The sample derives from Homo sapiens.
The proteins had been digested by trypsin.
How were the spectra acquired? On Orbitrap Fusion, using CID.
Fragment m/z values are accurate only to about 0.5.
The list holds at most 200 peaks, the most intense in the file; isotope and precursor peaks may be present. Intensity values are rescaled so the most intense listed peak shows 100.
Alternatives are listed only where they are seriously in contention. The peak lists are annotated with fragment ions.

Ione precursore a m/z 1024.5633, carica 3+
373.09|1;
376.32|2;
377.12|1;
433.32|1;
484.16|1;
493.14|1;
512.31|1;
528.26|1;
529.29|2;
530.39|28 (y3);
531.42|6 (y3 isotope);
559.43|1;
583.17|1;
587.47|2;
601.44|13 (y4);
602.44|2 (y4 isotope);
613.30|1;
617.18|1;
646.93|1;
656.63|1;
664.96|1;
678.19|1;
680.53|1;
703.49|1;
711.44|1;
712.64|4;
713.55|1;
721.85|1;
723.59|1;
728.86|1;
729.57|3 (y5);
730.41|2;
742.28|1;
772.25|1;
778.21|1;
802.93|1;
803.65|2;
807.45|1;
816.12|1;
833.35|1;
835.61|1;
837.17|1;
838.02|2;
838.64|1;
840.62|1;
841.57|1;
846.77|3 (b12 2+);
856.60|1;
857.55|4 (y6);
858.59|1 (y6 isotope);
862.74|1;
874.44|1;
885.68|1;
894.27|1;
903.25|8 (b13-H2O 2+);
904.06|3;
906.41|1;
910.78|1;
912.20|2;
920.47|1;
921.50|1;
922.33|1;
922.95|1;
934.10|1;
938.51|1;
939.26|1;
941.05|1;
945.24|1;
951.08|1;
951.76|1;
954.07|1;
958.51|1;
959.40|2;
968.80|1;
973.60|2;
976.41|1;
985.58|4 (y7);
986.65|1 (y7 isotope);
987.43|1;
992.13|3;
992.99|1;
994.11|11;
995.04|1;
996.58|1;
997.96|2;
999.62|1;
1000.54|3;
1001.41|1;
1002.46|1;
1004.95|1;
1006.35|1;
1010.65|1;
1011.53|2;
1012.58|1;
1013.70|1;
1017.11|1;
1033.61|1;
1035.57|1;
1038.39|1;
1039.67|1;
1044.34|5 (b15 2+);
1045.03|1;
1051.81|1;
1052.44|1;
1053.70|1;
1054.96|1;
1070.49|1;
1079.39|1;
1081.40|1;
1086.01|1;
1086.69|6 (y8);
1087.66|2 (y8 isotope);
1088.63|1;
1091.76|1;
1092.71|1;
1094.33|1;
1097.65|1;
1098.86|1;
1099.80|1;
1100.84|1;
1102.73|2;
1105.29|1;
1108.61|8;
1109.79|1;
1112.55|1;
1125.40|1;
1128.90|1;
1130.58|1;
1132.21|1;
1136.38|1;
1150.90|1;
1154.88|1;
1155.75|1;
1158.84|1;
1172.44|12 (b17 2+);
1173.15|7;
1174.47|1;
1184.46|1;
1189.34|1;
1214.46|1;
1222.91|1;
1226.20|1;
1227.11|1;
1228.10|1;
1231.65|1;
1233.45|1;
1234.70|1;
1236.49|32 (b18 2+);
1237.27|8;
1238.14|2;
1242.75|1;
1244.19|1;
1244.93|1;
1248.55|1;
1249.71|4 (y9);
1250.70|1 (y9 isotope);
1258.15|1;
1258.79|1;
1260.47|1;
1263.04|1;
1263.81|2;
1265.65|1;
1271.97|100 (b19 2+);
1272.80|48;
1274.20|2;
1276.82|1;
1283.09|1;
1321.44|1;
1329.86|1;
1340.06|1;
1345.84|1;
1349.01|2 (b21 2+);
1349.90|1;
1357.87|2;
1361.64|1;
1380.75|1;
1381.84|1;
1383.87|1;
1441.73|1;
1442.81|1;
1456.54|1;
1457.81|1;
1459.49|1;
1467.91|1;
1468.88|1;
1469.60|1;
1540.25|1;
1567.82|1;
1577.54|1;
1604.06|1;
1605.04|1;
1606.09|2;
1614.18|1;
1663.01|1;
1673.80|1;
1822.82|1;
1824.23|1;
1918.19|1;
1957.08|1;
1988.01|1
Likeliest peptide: (+229.16)-K(+229.16)PQTVAASSIYSMYTQQQAPGK(+229.16) 0.99
Molecular formula: C128[13C]12H226N31[15N]3O40S
Precursor error: -1.6 ppm
Intensity explained: 52%
Backbone bonds with an ion: 9 of 21
Protein: Apoptosis-stimulating of p53 protein 2 (TP53BP2, Q13625)
Position in protein: 600-621
Measured neutral mass: 3070.668 Da
Residues whose order the peaks leave open: K1-S12, P20-G21